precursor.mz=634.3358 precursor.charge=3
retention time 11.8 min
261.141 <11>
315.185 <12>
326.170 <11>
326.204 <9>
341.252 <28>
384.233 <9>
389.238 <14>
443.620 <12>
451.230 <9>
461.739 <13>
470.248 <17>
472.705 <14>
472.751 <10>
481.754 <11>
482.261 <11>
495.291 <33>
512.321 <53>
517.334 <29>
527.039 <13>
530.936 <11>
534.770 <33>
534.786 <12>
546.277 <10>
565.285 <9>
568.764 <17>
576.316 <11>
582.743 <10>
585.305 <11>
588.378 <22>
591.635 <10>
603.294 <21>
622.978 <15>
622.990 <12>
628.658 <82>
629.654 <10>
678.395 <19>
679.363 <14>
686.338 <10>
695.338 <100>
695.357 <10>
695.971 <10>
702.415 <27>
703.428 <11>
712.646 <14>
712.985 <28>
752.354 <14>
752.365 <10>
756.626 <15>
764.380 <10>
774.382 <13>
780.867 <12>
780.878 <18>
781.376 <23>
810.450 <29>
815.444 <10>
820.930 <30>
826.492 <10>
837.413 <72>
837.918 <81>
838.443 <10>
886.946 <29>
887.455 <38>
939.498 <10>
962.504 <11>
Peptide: KVLGNPSNEEMNAKKIE (confidence 0.99)
Modified residues: none
Molecular formula: C80H137N23O28S
Explained intensity: 68%
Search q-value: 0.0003
Organism: Mus musculus
Precursor neutral mass: 1899.986 Da
Residues the ladder does not order: P6-S7, I16-E17
Assignments: 261.141: y2+; 341.252: b3+; 389.238: y3+; 461.739: b9-NH3++; 470.248: b9++; 472.751: y8-H2O++; 481.754: y8++; 495.291: b5-NH3+; 512.321: b5+; 517.334: y4+; 534.770: b10++; 546.277: y9++; 588.378: y5+; 591.635: y16+++; 603.294: y10++; 628.658: parent-NH3+++; 678.395: b7-H2O+; 686.338: y12-H2O++; 695.338: y12++; 702.415: y6+; 752.354: y13++; 780.867: y14++; 810.450: b8+; 815.444: y7-H2O+; 820.930: b15++; 837.413: y15++; 837.918: y15++ isotope; 886.946: y16++; 887.455: y16++ isotope; 939.498: b9+; 962.504: y8+

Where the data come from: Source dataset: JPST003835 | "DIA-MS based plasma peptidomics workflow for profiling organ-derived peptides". The sample under study is from Mus musculus. Protease digestion: not performed. What were the spectra measured on? timsTOF HT.